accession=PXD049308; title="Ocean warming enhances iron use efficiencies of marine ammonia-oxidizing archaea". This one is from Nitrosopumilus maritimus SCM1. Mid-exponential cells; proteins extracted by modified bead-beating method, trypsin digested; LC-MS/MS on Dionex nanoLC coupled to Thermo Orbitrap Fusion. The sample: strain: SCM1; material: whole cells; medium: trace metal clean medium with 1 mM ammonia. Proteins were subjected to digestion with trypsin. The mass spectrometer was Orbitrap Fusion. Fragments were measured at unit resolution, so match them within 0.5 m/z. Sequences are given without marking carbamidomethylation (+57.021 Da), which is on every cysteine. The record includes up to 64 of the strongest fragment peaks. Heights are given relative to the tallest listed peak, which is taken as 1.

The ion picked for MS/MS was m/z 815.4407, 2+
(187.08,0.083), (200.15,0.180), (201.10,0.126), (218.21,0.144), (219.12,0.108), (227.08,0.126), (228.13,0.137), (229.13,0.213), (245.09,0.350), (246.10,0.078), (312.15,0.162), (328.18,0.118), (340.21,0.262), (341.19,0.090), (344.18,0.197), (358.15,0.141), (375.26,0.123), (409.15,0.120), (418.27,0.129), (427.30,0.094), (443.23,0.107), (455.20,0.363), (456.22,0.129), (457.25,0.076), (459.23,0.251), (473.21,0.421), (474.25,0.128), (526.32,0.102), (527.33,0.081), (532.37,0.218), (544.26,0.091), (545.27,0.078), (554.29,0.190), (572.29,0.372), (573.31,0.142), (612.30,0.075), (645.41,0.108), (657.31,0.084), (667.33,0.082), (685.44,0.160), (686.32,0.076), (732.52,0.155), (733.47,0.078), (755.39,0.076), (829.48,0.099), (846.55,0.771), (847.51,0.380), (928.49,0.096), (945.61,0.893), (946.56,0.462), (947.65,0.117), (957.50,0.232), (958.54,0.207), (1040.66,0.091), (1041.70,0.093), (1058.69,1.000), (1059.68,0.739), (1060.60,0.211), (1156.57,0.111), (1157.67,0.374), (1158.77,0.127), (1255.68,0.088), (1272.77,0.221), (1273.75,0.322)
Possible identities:
1. EDIDVLVNSLNTVAK, 99%
Modified residues: none
Formula: C70H120N18O26
Calculated mass: 1628.8621 Da
Precursor mass error: +2.9 ppm
Bonds covered: 11 of 14
From protein: Cysteine desulfurase (Nmar_0497, A9A1A7)
Residues: 396-410
Organism: Nitrosopumilus maritimus
Order taken from the database: E1-D2, T12-V13, A14-K15
Peak labels:
200.15 y2-H2O
218.21 y2
227.08 b2-H2O
245.09 b2
340.21 b3-H2O
358.15 b3
418.27 y4
455.20 b4-H2O
456.22 b4-H2O iso1
473.21 b4
474.25 b4 iso1
532.37 y5
544.26 a5
554.29 b5-H2O
572.29 b5
573.31 b5 iso1
645.41 y6
657.31 a6
667.33 b6-H2O
685.44 b6
686.32 b6 iso1
732.52 y7
733.47 y7 iso1
829.48 y8-NH3
846.55 y8
847.51 y8 iso1
945.61 y9
946.56 y9 iso1
957.50 a9
1040.66 y10-H2O
1058.69 y10
1059.68 y10 iso1
1157.67 y11
1158.77 y11 iso1
1272.77 y12